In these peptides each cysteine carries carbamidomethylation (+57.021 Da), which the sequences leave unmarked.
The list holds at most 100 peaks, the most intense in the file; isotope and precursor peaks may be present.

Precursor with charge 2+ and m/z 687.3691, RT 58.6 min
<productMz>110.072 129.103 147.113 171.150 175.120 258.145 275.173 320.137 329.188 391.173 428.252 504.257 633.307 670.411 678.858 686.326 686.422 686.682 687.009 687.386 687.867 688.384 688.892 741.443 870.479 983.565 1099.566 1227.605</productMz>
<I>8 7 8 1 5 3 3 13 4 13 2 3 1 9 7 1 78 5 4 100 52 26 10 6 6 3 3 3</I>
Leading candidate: [Gln->pyro-Glu]-QAHALEGQVGRPK (confidence 0.90)
Modified residues: cyclisation to pyroglutamate on the N-terminus
Cleavages seen: 5 of 12
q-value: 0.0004
Protein match: tRNA threonylcarbamoyladenosine dehydratase (tcdA, Q88MP3)
Protein's organism: Pseudomonas putida
Precursor neutral mass: 1372.724 Da
Identified fragments: y1 (147.113); y7 (741.443); y8 (870.479); y9 (983.565); b3 (320.137); b4 (391.173); b5 (504.257); b6 (633.307); b12 (1227.605); y1-H2O (129.103); parent-NH3++ (678.858); immonium H (110.072)

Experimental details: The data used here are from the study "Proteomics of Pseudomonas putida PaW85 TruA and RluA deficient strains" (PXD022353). Material from Pseudomonas putida KT2440 was analysed. Experimental condition: strain: PaW85 (KT2440 isogenic); material: whole cells; genotype: rluA deletion; medium: M9 glucose + casamino acids; time: mid-log phase. Digestion: trypsin. Acquisition was done on LTQ Orbitrap XL.